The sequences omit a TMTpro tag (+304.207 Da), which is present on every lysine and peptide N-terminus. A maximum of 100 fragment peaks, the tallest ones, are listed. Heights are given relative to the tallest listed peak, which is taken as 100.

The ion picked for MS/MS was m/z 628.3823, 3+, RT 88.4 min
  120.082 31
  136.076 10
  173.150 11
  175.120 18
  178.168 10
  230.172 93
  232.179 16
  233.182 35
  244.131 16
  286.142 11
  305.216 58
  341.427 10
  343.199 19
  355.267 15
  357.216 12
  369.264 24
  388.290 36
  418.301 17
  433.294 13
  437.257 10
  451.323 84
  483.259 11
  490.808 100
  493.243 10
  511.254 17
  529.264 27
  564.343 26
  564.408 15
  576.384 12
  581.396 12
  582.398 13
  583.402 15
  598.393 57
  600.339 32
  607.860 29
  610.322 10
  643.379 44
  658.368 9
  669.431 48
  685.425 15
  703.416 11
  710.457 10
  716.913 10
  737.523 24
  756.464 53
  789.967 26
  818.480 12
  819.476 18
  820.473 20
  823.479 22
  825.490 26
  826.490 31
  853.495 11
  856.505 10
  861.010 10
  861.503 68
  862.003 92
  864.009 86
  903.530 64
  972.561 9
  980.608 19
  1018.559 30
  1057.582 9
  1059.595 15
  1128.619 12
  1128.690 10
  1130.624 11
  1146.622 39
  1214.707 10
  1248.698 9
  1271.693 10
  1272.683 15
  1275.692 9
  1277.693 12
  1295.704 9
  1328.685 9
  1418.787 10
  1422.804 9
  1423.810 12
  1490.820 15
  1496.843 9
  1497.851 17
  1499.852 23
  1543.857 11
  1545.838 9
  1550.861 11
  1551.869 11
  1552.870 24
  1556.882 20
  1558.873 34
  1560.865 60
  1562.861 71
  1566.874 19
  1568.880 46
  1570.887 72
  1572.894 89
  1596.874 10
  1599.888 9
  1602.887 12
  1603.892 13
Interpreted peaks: y1 +K = 451.323, y2 +F = 598.393, y3 +A = 669.431, y4 +S = 756.464, y5 +F = 903.530, y6 +D = 1018.559, y7 +Q = 1146.622, b1 +K = 737.523, b1++ = 369.264, b2++ +Q = 433.294, b3 +D = 980.608, b3++ = 490.808, b4++ +F = 564.343, b5 +S = 1214.707, b5++ = 607.860, b6++ +A = 643.379, b7++ +F = 716.913, y7-H2O = 1128.619, immonium F = 120.082, tag ion = 305.216
Shortlist:
- KQDFSAFK: 99%
Modifications: only the fixed ones | Molecular formula: C69[13C]21H142N14[15N]6O22 | Bonds covered: 7 of 7 | Source protein: Metal transporter CNNM2 (Cnnm2, Q3TWN3) | Organism: Mus musculus | Precursor neutral mass: 1882.125 Da | Order not fixed by the main ion series: none

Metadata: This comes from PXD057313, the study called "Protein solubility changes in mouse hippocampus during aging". Species: Mus musculus. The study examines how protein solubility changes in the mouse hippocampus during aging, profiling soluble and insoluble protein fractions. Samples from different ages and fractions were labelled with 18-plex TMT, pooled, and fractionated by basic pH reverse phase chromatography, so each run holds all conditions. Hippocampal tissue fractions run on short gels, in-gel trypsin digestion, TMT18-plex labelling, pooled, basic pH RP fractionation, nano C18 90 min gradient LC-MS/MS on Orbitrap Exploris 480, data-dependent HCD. Conditions of this sample: run type: fraction series; material: hippocampus; fraction: 20. The protein sample was treated with trypsin for digestion. Instrument: Orbitrap Exploris 480, HCD.